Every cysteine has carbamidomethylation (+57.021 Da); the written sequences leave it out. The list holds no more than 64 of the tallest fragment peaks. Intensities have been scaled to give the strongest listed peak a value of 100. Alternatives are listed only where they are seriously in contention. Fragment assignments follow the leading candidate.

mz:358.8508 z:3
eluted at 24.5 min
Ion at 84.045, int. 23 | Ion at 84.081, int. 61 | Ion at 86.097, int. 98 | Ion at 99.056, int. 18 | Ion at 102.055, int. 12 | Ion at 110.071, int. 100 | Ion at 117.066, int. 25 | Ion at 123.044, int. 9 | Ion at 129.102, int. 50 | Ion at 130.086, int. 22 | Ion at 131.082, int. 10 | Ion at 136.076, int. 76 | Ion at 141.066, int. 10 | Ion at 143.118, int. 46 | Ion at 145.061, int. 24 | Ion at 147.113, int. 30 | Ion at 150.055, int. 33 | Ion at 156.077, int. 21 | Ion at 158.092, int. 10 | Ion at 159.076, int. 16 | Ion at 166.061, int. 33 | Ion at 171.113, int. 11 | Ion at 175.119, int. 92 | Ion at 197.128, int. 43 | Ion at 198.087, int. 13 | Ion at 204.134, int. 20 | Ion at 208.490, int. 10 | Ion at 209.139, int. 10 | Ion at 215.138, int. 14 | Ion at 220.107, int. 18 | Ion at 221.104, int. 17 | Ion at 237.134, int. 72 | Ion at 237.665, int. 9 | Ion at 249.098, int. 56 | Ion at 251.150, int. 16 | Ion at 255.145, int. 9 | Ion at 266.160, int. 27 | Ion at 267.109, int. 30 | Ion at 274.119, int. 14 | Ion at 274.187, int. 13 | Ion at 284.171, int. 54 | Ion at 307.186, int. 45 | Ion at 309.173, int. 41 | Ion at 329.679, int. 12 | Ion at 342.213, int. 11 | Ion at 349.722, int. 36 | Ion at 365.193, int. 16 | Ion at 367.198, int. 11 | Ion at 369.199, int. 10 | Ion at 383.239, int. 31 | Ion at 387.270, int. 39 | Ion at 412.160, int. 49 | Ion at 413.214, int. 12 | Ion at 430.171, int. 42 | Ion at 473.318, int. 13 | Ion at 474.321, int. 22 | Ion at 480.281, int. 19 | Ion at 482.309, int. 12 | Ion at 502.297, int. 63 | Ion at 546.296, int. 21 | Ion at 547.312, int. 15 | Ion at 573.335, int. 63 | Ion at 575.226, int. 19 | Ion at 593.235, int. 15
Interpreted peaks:
y1: 147.113
y2: 284.171
y3: 383.239
y4: 482.309
b2: 267.109
b3: 430.171
b4: 593.235
y1-18: 129.102
y1-17: 130.086
y2-18: 266.160
b2-18: 249.098
b3-18: 412.160
b4-18: 575.226
a1: 102.055
imm(E-18): 84.045
imm(K-17): 84.081
imm(H): 110.071
imm(Y): 136.076
First choice: EHYYVVHK
Chance of being right: 99%
Modifications: none
Calculated mass: 1073.5294 Da
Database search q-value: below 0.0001
Protein: Glutathione S-transferase (RAM_22090, A0A9R0U9Q5)
Location: 271-278
Species: Amycolatopsis mediterranei
Neutral mass: 1073.531 Da
Residues whose order the peaks leave open: E1-H2

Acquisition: Taxon: Amycolatopsis mediterranei S699. Proteins were proteolysed with trypsin. These spectra were measured on Q Exactive.